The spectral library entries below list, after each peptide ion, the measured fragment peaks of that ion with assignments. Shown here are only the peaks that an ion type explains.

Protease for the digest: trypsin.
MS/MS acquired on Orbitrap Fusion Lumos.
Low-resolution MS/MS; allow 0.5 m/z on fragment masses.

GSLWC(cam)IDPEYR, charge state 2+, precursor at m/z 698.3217
136.05 4 Imm-Y
159.07 43 Imm-W
175.11 9 y1
240.17 14 b3-H2O
338.21 19 y2
444.18 8 b4
547.23 7 y4-NH3
564.26 100 y4
604.20 3 b5
662.22 4 y5-NH3
679.23 17 y5
792.36 18 y6
952.35 20 y7
Probability: 99%

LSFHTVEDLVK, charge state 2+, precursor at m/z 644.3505
110.03 65 Imm-H
120.13 84 Imm-F
130.09 50 y1-NH3
147.10 100 y1
173.14 13 a2
183.15 10 b2-H2O
201.10 24 b2
228.16 8 y2-H2O
246.20 40 y2
330.15 11 b3-H2O
359.17 32 y3
467.25 13 b4-H2O
470.74 73 y8++
474.31 15 y4
485.27 21 b4
544.31 25 y9++
586.31 30 b5
587.77 27 y10++
603.27 15 y5
635.30 24 precursor-H2O++
667.43 19 b6-H2O
685.41 9 b6 or y6-NH3
702.33 33 y6
796.26 8 b7-H2O
803.42 84 y7
814.44 15 b7
911.42 22 b8-H2O
929.43 62 b8
940.50 24 y8
Probability: 99%